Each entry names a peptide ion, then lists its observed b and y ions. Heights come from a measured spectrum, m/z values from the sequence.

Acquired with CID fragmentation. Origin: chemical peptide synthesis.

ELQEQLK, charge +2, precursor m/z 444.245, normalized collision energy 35
147.113 23 y(1)
243.134 6 b(2)
260.197 33 y(2)
323.182 39 y(5) 2+
371.193 23 b(3)
388.255 38 y(3)
500.235 8 b(4)
517.298 100 y(4)
628.294 14 b(5)
645.357 21 y(5)
741.378 3 b(6)

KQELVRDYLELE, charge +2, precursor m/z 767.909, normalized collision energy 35
257.161 2 b(2)
261.145 6 y(2)
386.203 2 b(3)
390.187 1 y(3)
435.246 1 b(7) 2+
499.287 3 b(4)
503.271 2 y(4)
516.777 4 b(8) 2+
573.319 12 b(9) 2+
598.356 6 b(5)
637.841 100 b(10) 2+
639.832 2 y(10) 2+
666.334 6 y(5)
694.383 98 b(11) 2+
703.862 7 y(11) 2+
754.457 5 b(6)
869.484 25 b(7)
937.463 14 y(7)
1032.547 9 b(8)
1036.531 8 y(8)
1145.631 20 b(9)
1149.615 9 y(9)
1274.674 16 b(10)
1278.658 16 y(10)
1387.758 2 b(11)
1406.716 12 y(11)

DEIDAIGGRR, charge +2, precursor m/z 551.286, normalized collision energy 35
175.119 5 y(1)
245.077 8 b(2)
279.677 3 y(5) 2+
315.196 79 y(6) 2+
358.161 2 b(3)
372.709 5 y(7) 2+
388.242 2 y(3)
429.251 32 y(8) 2+
445.263 15 y(4)
473.188 5 b(4)
493.773 100 y(9) 2+
544.225 2 b(5)
558.347 3 y(5)
629.384 4 y(6)
657.309 1 b(6)
744.411 3 y(7)
927.453 6 b(9)

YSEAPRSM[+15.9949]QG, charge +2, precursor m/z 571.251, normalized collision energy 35
204.098 2 y(2)
251.103 16 b(2)
346.163 3 y(6) 2+
380.145 11 b(3)
381.682 2 y(7) 2+
438.165 6 y(4)
446.203 11 y(8) 2+
451.182 40 b(4)
469.705 2 b(8) 2+
489.719 10 y(9) 2+
533.735 16 b(9) 2+
548.235 6 b(5)
594.266 3 y(5)
691.319 100 y(6)
704.336 3 b(6)
762.356 35 y(7)
791.368 2 b(7)
891.399 21 y(8)
938.404 10 b(8)
978.431 7 y(9)

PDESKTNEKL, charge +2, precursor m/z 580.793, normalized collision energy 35
213.087 13 b(2)
260.197 6 y(2)
342.130 14 b(3)
366.716 3 y(6) 2+
386.677 1 b(7) 2+
389.239 2 y(3)
429.162 10 b(4)
474.753 12 y(8) 2+
503.282 7 y(4)
515.246 100 b(9) 2+
532.267 20 y(9) 2+
557.257 10 b(5)
604.330 9 y(5)
658.304 6 b(6)
732.425 9 y(6)
772.347 6 b(7)
819.457 19 y(7)
901.390 21 b(8)
948.500 18 y(8)
1029.485 1 b(9)
1063.527 6 y(9)